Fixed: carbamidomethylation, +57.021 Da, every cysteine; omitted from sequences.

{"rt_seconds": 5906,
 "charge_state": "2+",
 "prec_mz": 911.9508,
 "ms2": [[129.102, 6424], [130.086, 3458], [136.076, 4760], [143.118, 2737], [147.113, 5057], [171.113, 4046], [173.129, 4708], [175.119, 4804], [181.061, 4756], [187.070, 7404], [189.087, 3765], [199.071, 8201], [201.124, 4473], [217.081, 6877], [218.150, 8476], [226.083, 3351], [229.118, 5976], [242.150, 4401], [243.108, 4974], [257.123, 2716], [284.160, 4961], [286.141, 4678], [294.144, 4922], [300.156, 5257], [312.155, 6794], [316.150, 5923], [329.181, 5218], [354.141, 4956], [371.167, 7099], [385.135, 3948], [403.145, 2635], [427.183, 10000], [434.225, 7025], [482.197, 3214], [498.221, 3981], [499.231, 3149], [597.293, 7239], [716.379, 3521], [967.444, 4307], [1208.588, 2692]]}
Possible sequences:
1. ESIDAVLQNQQYSEAK [90%]
Elemental formula: C77H123N21O30; Precursor mass error: +6.9 ppm; Backbone bonds with an ion: 7 of 15; Source protein: Dynein light chain Tctex1 (CHLRE_01g004250v5, O64980); Organism: Chlamydomonas reinhardtii; Neutral mass: 1821.887 Da; Residues the ladder does not order: E1-S2, I3-V6, L7-Q8, N9-Q11, S13-E14
Fragment ions: 129.102 -> y1-H2O; 130.086 -> y1-NH3; 136.076 -> imm Y; 143.118 -> internal-AV-CO; 147.113 -> y1; 171.113 -> internal-AV; 187.070 -> internal-DA; 189.087 -> a2; 199.071 -> b2-H2O; 201.124 -> y2-NH3; 217.081 -> b2; 218.150 -> y2; 229.118 -> internal-ID; 242.150 -> internal-LQ; 243.108 -> internal-QN; 257.123 -> internal-QQ; 286.141 -> internal-DAV; 300.156 -> internal-IDA; 312.155 -> b3-H2O; 316.150 -> internal-SID; 329.181 -> y3-H2O; 371.167 -> internal-QNQ; 427.183 -> b4-H2O; 434.225 -> y4; 498.221 -> b5-H2O; 597.293 -> y5; 967.444 -> y8; 1208.588 -> y10

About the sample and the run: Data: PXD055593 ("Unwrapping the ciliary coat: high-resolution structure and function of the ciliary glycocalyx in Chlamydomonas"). The sample was sourced from Chlamydomonas reinhardtii. Recorded for this sample: strain: M32; genotype: wild type; material: isolated cilia. Proteins were subjected to digestion with trypsin. Mass spectrometer Q Exactive HF, fragmentation HCD.